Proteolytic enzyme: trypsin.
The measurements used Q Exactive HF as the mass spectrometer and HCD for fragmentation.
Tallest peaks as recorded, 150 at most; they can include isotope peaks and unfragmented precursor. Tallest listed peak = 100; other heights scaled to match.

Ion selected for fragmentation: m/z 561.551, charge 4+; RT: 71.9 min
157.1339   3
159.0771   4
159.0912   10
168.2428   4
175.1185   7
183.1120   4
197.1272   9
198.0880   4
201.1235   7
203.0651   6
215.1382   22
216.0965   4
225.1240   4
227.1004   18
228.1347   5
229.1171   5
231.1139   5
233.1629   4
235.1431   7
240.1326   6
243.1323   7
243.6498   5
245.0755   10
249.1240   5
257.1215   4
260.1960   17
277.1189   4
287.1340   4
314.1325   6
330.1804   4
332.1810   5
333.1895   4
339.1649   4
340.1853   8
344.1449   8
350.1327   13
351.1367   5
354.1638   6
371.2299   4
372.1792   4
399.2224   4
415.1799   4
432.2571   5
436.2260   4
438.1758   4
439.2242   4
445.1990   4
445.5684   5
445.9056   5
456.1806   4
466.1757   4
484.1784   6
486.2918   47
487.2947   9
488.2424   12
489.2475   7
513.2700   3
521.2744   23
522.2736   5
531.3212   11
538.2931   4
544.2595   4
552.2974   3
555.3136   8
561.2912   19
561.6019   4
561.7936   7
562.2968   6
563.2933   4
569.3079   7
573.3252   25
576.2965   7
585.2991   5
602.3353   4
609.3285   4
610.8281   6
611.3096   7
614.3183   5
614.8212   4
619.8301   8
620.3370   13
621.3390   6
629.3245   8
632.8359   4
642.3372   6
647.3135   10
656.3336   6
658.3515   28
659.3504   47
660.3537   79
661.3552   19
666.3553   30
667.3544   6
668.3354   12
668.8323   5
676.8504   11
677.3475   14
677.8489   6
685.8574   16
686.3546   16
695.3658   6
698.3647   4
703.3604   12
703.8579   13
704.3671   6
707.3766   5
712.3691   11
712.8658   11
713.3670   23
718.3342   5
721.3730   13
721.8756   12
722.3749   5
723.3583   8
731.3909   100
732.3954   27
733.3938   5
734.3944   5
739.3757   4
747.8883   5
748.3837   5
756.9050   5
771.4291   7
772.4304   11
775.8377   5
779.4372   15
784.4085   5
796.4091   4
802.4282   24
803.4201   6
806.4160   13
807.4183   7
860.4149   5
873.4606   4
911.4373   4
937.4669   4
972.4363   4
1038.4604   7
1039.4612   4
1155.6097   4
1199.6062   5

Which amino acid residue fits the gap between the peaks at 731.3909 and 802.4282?
That is a gap of 71.0373, so it matches alanine (A) (residue mass 71.0371).

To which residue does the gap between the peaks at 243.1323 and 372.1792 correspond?
A gap of 129.0469 fits glutamate (E), residue mass 129.0426.

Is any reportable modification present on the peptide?
Nope.

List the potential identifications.
ELEKEGKDILTNAAASSPELK (confidence 99%)

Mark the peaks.
* 731.39 = y7
* 660.35 = y6
* 486.29 = y4
* 732.40 = y7 iso1
* 573.33 = y5
* 802.43 = y8
* 713.37 = y7-H2O
* 215.14 = a2
* 661.36 = y6 iso1
* 227.10 = int(PE)
* 260.20 = y2
* 686.35 = b12^2 iso1
* 685.86 = b12^2
* 779.44 = y15^2
* 677.35 = b12-NH3^2
* 620.34 = b11-NH3^2
* 721.37 = b13^2
* 668.34 = b6-H2O
* 721.88 = b13^2 iso1
* 712.37 = b13-H2O^2
* 676.85 = b12-H2O^2
* 712.87 = b13-H2O^2 iso1
* 487.29 = y4 iso1
* 340.19 = int(PEL)
* 619.83 = b11-H2O^2
* 555.31 = y5-H2O
* 629.32 = b5
* 201.12 = int(DI-CO)
* 611.31 = b5-H2O
* 243.13 = b2
* 569.31 = b10-H2O^2
* 314.13 = int(SPE)
* 642.34 = y6-H2O
* 677.85 = b12-NH3^2 iso1
* 354.16 = b3-H2O
* 784.41 = y8-H2O
* 748.38 = b14-NH3^2
* 747.89 = b14-H2O^2
* 756.91 = b14^2
* 229.12 = int(DI)
* 243.65 = y4^2
* 722.37 = b13^2 iso2
* 733.39 = y7 iso2
* 371.23 = y3-H2O
* 159.08 = int(AS)
* 287.13 = int(TNA)
* 911.44 = b8-H2O
* 225.12 = b2-H2O
* 1155.61 = b10
* 873.46 = y9
* 216.10 = int(TN)
* 796.41 = b7-H2O
* 198.09 = int(TN-H2O)
* 372.18 = b3
* 257.12 = int(NAA)

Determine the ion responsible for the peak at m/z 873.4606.
m/z 873.4606 is y9: the last 9 residues (AAASSPELK), charge 1+.